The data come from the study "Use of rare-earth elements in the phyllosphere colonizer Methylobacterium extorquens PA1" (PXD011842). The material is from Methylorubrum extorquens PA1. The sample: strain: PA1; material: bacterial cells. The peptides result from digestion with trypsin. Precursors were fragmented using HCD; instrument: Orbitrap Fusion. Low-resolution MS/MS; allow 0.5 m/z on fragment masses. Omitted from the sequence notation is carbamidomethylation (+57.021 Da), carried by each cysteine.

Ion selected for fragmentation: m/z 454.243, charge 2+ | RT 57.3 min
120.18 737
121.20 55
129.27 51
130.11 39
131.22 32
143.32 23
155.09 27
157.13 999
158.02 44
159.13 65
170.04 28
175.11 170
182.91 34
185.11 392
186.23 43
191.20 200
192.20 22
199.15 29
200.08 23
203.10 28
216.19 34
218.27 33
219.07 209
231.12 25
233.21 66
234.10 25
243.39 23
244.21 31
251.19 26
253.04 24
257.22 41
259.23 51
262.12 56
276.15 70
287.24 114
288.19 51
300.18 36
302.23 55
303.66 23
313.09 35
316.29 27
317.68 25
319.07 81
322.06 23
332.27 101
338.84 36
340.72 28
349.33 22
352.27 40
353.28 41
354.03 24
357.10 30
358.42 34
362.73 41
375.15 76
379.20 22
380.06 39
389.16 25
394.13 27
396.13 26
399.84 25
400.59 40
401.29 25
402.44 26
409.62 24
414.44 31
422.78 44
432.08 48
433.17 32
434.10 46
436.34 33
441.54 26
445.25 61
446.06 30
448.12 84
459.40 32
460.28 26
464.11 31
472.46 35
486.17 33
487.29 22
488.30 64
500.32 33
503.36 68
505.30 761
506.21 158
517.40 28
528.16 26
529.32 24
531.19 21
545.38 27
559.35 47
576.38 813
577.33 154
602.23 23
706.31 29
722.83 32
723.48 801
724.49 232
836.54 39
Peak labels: 120.18 [imm F] | 157.13 [a2+ or y1-H2O+] | 159.13 [imm W] | 175.11 [y1+] | 185.11 [b2+] | 262.12 [y2+] | 332.27 [b3+] | 448.12 [y3+] | 505.30 [y4+] | 506.21 [y4+ 13C] | 576.38 [y5+] | 577.33 [y5+ 13C] | 723.48 [y6+] | 724.49 [y6+ 13C] | 836.54 [y7+]
ID: ALFAGWSR (high, 99%)
Mods: none
Calculated mass: 906.4712 Da
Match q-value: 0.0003
Source protein: Glycerol kinase (glpK, A9W8T7)
Organism: Methylorubrum extorquens
Measured neutral mass: 906.471 Da
Order not fixed by the main ion series: none